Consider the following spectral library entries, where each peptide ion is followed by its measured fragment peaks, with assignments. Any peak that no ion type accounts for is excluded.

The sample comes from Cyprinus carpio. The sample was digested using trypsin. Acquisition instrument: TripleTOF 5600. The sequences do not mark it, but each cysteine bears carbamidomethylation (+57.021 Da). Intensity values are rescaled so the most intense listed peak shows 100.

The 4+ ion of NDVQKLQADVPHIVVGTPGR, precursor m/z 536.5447
110.069 [14] [imm(H)]  175.121 [16] [y(1)]  230.075 [22] [b(2)]  235.126 [19] [y(5)-H2O++]  312.167 [25] [y(3)-NH3]
329.198 [34] [y(3)]  487.254 [22] [y(5)]  586.322 [45] [y(6)]  650.357 [14] [y(13)-H2O++]  659.364 [28] [y(13)++]
667.386 [17] [y(7)-H2O]  685.400 [100] [y(7)]  779.408 [19] [b(14)++]  798.488 [44] [y(8)]  995.487 [17] [b(9)-NH3]
1032.590 [37] [y(10)]  1131.672 [16] [y(11)]
Conf.: 0.99